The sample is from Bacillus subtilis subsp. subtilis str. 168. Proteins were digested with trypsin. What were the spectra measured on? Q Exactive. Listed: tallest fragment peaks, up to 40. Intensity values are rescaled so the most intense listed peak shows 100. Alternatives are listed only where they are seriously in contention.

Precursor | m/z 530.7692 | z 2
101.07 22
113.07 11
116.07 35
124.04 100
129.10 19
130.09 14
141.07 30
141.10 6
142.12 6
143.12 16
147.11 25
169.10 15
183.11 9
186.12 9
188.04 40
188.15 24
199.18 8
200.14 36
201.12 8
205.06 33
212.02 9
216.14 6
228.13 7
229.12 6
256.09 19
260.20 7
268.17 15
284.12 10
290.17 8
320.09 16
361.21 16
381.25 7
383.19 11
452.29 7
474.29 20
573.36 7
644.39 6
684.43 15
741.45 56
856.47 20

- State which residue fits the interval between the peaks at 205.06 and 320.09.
  Gap 115.03: aspartate (D), residue mass 115.03.

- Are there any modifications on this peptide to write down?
  Yes. To report: oxidation on M2 and methylation on E9.

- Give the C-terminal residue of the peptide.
  K, that is, lysine.

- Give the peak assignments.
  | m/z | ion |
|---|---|
| 129.10 | y1-H2O |
| 130.09 | y1-NH3 |
| 141.07 | b2-CH4SO |
| 147.11 | y1 |
| 205.06 | b2 |
| 256.09 | b3-CH4SO |
| 268.17 | int. PAV |
| 284.12 | int. DPA |
| 290.17 | y2 |
| 320.09 | b3 |
| 361.21 | y3 |
| 381.25 | int. PAVL |
| 383.19 | int. DPAV |
| 452.29 | int. PAVLA |
| 474.29 | y4 |
| 573.36 | y5 |
| 644.39 | y6 |
| 741.45 | y7 |
| 856.47 | y8 |

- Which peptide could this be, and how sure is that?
  GM[+15.9949]DPAVLAE[+14.0157]K, 90%

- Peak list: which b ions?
  b2 and b3.

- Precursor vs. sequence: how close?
  A theoretical m/z of 530.7708 puts the error at -3.0 ppm.

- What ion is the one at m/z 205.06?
  The ion at m/z 205.06 is b2, corresponding to the first 2 residues (GM), charge 1+.